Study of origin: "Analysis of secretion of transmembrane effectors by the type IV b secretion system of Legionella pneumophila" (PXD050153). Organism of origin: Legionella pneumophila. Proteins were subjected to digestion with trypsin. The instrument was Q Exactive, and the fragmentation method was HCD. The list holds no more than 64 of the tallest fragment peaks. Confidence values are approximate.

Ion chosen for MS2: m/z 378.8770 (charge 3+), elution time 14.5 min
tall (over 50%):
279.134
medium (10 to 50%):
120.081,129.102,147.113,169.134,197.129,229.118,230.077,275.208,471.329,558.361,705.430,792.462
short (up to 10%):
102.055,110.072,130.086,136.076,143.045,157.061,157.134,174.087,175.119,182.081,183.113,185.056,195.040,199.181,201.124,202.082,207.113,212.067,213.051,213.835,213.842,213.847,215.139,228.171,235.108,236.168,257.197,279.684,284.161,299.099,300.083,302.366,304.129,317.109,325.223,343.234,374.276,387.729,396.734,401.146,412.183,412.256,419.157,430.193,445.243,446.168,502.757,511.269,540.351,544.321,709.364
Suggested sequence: IDNSFSPVKK, 0.99
Elemental formula: C51H83N13O16
Theoretical neutral mass: 1133.6081 Da
Share of listed intensity explained: 50%
Bonds covered: 9 of 9
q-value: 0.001
Source protein: DNA-directed RNA polymerase subunit alpha (rpoA, Q5ZYL8)
Organism: Legionella pneumophila
Measured neutral mass: 1133.609 Da
Residues the ladder does not order: none
Explained peaks:
129.10	y1-H2O
120.08	imm F
471.33	y4
558.36	y5
792.46	y7
275.21	y2
147.11	y1
705.43	y6
229.12	b2
130.09	y1-NH3
299.10	int. DNS-H2O
201.12	a2
325.22	int. PVK
236.17	y4++
317.11	int. DNS
430.19	b4
257.20	y2-H2O
374.28	y3
284.16	int. SPV
511.27	y9++
412.26	int. SPVK
412.18	b4-H2O
279.68	y5++
445.24	y8-NH3++
540.35	y5-H2O
396.73	y7++
502.76	y9-NH3++
387.73	y7-H2O++